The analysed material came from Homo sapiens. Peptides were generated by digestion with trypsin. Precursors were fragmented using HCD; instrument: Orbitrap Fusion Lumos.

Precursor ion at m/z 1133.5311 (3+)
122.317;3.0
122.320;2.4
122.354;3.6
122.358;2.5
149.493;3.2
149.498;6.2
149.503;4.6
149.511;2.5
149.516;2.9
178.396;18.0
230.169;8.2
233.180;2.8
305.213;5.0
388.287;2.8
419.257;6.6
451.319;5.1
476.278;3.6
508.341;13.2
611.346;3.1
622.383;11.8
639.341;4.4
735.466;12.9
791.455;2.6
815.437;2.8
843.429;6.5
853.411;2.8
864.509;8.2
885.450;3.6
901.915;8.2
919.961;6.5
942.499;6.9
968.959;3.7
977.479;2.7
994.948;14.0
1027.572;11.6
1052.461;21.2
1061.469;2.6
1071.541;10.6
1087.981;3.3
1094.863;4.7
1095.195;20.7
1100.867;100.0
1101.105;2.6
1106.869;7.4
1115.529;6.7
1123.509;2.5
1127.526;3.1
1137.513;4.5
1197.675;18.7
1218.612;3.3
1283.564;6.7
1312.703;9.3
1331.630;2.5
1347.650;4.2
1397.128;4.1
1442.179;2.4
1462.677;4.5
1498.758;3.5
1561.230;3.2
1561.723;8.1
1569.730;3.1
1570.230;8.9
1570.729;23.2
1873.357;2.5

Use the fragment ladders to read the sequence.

The neutral mass is 3397.571 Da for the 3+ precursor at m/z 1133.5311.

y-ion ladder, read starting at the C-terminus, from H2O plus a proton (19.018):
y1 451.319: +432.301 = K(+304.21)
y2 508.341: +57.022 = G
y3 622.383: +114.042 = N
y4 735.466: +113.083 = L/I
y5 864.509: +129.043 = E
y6 1027.572: +163.063 = Y
y8 1197.675: +170.103 = perhaps A + V, or G + L/I (order unknown)
y9 1312.703: +115.028 = D
y11 1498.758: +186.055 = perhaps A + D, or E + G (order unknown)
Spacing between the final y ion and MH+: 1899.82 = a gap (residues unknown)

b ions, from the N-terminus, starting at a proton (1.007):
b1 419.257: +418.250 = N with the terminal +304.21
b2 476.278: +57.021 = G
b3 639.341: +163.063 = Y
b5 843.429: +204.088 = perhaps F + G (order unknown)
b6 942.499: +99.070 = V
b7 1071.541: +129.042 = E
b8 1218.612: +147.071 = F
b9 1347.650: +129.038 = E
b10 1462.677: +115.027 = D

Given the precursor mass, the b ion at 1462.677 and the y ion at 1498.758 break bonds that are 438.15 apart: a gap (residues unknown)

That gives (tmtpro)-NGY[204.088 Da]VEFED[438.15 Da][186.055 Da]D[170.103 Da]YELNGK(tmtpro); these steps do not settle the rest. Each L may be isoleucine.

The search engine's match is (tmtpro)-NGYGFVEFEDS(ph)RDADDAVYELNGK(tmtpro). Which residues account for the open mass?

204.088 Da is GF, whose residues add up to 204.090.
438.15 Da is S(ph)RD, whose residues add up to 438.126.
186.055 Da is AD, whose residues add up to 186.064.
170.103 Da is AV, whose residues add up to 170.106.
The whole peptide comes to 3397.564 Da, against 3397.571 measured.

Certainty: 99%
Annotated peaks: whole tag (305.21), b1+ (419.26), y1+ (451.32), b2+ (476.28), y2+ (508.34), a3+ (611.35), y3+ (622.38), b3+ (639.34), y4+ (735.47), a5+ (815.44), b5+ (843.43), y5+ (864.51), y13++ (885.45), b13-H3PO4++ (901.92), y14-H3PO4++ (919.96), b6+ (942.50), y14++ (968.96), y15-H3PO4++ (977.48), b15-H3PO4++ (994.95), y6+ (1027.57), b16-H3PO4++ (1052.46), b7+ (1071.54), b17-H3PO4++ (1087.98), precursor-H3PO4+++ (1100.87), y17-H3PO4++ (1115.53), precursor-H2O+++ (1127.53), b18-H3PO4++ (1137.51), y8+ (1197.68), b8+ (1218.61), b20-H3PO4++ (1283.56), y9+ (1312.70), y21-H3PO4++ (1331.63), b9+ (1347.65), b22-H3PO4++ (1397.13), b10+ (1462.68), y11+ (1498.76)